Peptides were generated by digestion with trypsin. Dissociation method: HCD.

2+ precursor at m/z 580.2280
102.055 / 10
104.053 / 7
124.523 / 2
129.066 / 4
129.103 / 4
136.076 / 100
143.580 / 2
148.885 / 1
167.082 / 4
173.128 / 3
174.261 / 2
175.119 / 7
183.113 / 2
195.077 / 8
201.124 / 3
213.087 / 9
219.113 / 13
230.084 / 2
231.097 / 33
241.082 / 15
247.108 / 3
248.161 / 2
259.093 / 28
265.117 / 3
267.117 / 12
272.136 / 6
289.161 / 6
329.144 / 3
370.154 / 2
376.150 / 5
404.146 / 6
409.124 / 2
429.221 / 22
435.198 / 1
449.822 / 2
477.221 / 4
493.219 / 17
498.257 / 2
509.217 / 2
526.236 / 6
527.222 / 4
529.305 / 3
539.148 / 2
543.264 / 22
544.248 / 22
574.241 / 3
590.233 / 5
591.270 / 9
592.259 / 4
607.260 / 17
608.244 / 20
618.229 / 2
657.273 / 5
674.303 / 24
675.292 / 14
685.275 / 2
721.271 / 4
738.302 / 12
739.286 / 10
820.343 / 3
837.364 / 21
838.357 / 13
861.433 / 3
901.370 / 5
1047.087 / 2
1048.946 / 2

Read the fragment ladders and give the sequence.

The neutral mass calculated from the precursor m/z 580.2280 and charge 2+ is 1158.441 Da.

y ladder from the C-terminus, baseline water + proton = 19.018:
y1 175.119: +156.101 = R
y2 289.161: +114.042 = N
y4 493.219: +204.058 = a gap, perhaps G + M(+15.99)
y5 607.260: +114.041 = N
y6 738.302: +131.042 = M
y7 901.370: +163.068 = Y
End of the y ladder to MH+: 258.08 = possibly E + E

Partial sequence: <258.08>YMN<204.058>NR.

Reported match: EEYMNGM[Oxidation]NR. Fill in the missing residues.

- EE: calculated 258.085, observed 258.08
- GM[Oxidation]: calculated 204.057, observed 204.058
The peptide's calculated mass is 1158.443 Da.

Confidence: 0.85
Not ruled out: EEYM[Oxidation]NGMNR, probability 0.10
Peak assignments (first sequence): 102.055 [a1], 104.053 [Imm-M], 136.076 [Imm-Y], 175.119 [y1], 231.097 [a2], 241.082 [b2-H2O], 259.093 [b2], 272.136 [y2-NH3], 289.161 [y2], 404.146 [b3-H2O], 429.221 [y4-CH4SO], 493.219 [y4], 543.264 [y5-CH4SO], 590.233 [y5-NH3], 607.260 [y5], 674.303 [y6-CH4SO], 721.271 [y6-NH3], 738.302 [y6], 837.364 [y7-CH4SO], 901.370 [y7]